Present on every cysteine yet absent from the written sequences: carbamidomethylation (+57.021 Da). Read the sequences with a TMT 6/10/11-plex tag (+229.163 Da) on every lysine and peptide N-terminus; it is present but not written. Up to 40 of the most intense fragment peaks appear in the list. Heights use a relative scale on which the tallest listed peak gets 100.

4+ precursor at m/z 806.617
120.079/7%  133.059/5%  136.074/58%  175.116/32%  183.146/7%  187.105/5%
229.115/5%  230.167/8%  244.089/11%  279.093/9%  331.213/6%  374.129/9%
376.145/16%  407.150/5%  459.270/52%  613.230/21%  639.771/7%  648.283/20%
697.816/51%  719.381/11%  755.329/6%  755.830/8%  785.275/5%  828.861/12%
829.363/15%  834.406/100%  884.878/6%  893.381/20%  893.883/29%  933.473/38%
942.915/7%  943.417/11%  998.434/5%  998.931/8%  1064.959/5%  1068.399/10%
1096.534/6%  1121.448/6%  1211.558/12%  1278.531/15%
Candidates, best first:
- TQPYDVYDQVEFDVPIGSRGDCYDR, probability 99%
Mods: only the fixed ones
Intensity explained: 94%
Bonds covered: 16 of 24
From protein: NADH dehydrogenase [ubiquinone] iron-sulfur protein 2, mitochondrial (Ndufs2, Q91WD5)
Protein positions: 305-329
Precursor neutral mass: 3222.439 Da
Order taken from the database: P3-Y4, P15-R19, G20-D21, C22-D24
Assignments: 120.079 = Imm-F | 136.074 = Imm-Y | 175.116 = y1 | 229.115 = internal-VE | 230.167 = intact tag | 244.089 = internal-DQ | 279.093 = internal-YD | 331.213 = b1 | 376.145 = internal-PYD | 407.150 = internal-YDQ | 459.270 = b2 | 613.230 = y4 | 639.771 = y11-NH3(2+) | 648.283 = y11(2+) | 697.816 = y12(2+) | 719.381 = b4 | 755.329 = y13(2+) | 755.830 = y13(2+) isotope | 785.275 = y6 | 828.861 = y14(2+) | 829.363 = y14(2+) isotope | 834.406 = b5 | 893.381 = y15(2+) | 893.883 = y15(2+) isotope | 933.473 = b6 | 942.915 = y16(2+) | 943.417 = y16(2+) isotope | 998.434 = y17-NH3(2+) | 998.931 = y17-NH3(2+) isotope | 1068.399 = y9-NH3 | 1096.534 = b7 | 1211.558 = b8 | 1278.531 = y11-NH3

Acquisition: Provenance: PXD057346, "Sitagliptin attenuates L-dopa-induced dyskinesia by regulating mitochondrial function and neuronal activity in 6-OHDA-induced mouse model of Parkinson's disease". Taxon: Mus musculus. Enzyme: trypsin. Data were collected with HCD fragmentation on Orbitrap Exploris 240.